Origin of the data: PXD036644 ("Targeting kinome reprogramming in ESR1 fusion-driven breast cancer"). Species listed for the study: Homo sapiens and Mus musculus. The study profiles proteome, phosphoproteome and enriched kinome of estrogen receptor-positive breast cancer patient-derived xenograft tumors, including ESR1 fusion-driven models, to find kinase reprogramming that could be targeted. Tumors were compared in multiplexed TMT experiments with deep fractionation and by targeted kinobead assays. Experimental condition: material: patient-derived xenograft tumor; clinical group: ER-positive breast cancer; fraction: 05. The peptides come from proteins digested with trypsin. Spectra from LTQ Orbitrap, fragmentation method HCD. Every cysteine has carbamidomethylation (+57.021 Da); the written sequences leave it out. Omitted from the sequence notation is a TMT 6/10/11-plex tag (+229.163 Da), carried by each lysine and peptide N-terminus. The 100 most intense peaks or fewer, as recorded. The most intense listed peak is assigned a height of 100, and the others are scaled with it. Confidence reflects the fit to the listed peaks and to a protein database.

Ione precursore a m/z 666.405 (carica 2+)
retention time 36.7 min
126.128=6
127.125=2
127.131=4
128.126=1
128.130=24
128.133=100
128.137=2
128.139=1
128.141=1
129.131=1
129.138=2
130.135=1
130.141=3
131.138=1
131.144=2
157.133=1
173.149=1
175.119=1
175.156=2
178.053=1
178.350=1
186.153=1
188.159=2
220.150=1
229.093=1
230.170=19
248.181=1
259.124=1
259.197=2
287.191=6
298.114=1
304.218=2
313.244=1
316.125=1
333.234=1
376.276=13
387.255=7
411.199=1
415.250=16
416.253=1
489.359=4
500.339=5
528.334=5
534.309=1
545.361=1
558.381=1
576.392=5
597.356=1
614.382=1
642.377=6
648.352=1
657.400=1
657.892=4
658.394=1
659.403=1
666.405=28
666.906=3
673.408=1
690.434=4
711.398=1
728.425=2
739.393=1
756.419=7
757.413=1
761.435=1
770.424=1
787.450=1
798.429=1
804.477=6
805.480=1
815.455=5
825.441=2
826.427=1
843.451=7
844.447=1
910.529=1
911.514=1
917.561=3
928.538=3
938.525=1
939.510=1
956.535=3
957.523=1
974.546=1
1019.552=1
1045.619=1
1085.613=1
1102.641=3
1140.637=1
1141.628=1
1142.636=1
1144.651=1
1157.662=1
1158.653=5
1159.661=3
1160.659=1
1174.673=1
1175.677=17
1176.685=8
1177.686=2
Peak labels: 126.128: reporter ion | 127.125: reporter ion | 127.131: reporter ion | 128.126: reporter ion | 128.130: reporter ion | 128.133: reporter ion | 128.137: reporter ion | 128.139: reporter ion | 128.141: reporter ion | 129.131: reporter ion | 129.138: reporter ion | 130.135: reporter ion | 130.141: reporter ion | 131.138: reporter ion | 131.144: reporter ion | 229.093: internal NN | 230.170: intact tag | 259.197: a1 | 287.191: b1 | 298.114: internal NNS-H2O | 316.125: internal NNS | 376.276: y1 | 387.255: a2 | 415.250: b2 | 416.253: b2 isotope | 489.359: y2 | 500.339: a3 | 528.334: b3 | 558.381: y3-H2O | 576.392: y3 | 614.382: a4 | 642.377: b4 | 657.400: precursor-H2O²⁺ | 657.892: precursor-NH3²⁺ | 658.394: precursor-NH3²⁺ isotope | 666.405: precursor²⁺ | 666.906: precursor²⁺ isotope | 673.408: y4-NH3 | 690.434: y4 | 728.425: a5 | 739.393: b5-NH3 | 756.419: b5 | 787.450: y5-NH3 | 804.477: y5 | 805.480: y5 isotope | 815.455: a6 | 825.441: b6-H2O | 826.427: b6-NH3 | 843.451: b6 | 844.447: b6 isotope | 917.561: y6 | 928.538: a7 | 938.525: b7-H2O | 939.510: b7-NH3 | 956.535: b7 | 1045.619: y7
Proposed sequence: GQINNSIK (confident)
Modifications: only the fixed ones
Formula: C52[13C]8H104N14[15N]2O17
Calculated mass: 1330.7974 Da
Matched intensity: 83%
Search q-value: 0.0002
Protein: Serpin B5 (SERPINB5, P36952)
Order taken from the database: none